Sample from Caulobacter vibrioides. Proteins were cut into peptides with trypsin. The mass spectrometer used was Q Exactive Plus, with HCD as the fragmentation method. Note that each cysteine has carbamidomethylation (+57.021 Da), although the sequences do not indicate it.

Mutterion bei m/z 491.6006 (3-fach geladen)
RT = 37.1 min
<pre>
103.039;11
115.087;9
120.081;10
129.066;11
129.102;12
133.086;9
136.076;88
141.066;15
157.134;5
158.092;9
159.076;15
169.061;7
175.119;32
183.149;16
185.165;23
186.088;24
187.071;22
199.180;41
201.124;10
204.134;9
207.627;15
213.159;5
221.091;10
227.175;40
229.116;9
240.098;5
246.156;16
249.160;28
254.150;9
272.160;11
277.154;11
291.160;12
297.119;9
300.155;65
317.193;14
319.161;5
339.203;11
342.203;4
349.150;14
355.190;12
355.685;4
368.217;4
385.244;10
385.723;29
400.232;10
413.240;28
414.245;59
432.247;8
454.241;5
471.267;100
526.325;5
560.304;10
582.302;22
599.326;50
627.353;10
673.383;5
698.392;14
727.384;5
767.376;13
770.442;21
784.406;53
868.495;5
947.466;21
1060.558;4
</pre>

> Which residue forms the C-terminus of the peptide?
The residue is arginine (R).

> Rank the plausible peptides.
ADILLYGQQGPAAR
Match confidence: firm

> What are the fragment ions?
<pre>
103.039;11 [n/a]
115.087;9 [n/a]
120.081;10 [n/a]
129.066;11 [n/a]
129.102;12 [n/a]
133.086;9 [n/a]
136.076;88 [imm. Y]
141.066;15 [n/a]
157.134;5 [n/a]
158.092;9 [y1-NH3]
159.076;15 [a2]
169.061;7 [b2-H2O]
175.119;32 [y1]
183.149;16 [n/a]
185.165;23 [n/a]
186.088;24 [internal GQ]
187.071;22 [b2]
199.180;41 [internal IL-CO]
201.124;10 [internal DI-CO]
204.134;9 [n/a]
207.627;15 [y4(2+)]
213.159;5 [n/a]
221.091;10 [internal YG]
227.175;40 [internal IL]
229.116;9 [internal DI]
240.098;5 [n/a]
246.156;16 [y2]
249.160;28 [internal LY-CO]
254.150;9 [n/a]
272.160;11 [a3]
277.154;11 [internal LY]
291.160;12 [n/a]
297.119;9 [n/a]
300.155;65 [b3]
317.193;14 [y3]
319.161;5 [n/a]
339.203;11 [n/a]
342.203;4 [internal DIL]
349.150;14 [internal YGQ]
355.190;12 [n/a]
355.685;4 [y7-NH3(2+)]
368.217;4 [n/a]
385.244;10 [a4]
385.723;29 [n/a]
400.232;10 [n/a]
413.240;28 [b4]
414.245;59 [y4]
432.247;8 [n/a]
454.241;5 [y5-NH3]
471.267;100 [y5]
526.325;5 [b5]
560.304;10 [n/a]
582.302;22 [y6-NH3]
599.326;50 [y6]
627.353;10 [n/a]
673.383;5 [n/a]
698.392;14 [n/a]
727.384;5 [y7]
767.376;13 [y8-NH3]
770.442;21 [n/a]
784.406;53 [y8]
868.495;5 [n/a]
947.466;21 [y9]
1060.558;4 [y10]
</pre>

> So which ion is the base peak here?
The identity of the m/z 471.267 peak is y5: the last 5 residues (GPAAR), charge 1+.

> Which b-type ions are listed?
b2, b3, b4 and b5.

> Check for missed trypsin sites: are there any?
None were missed.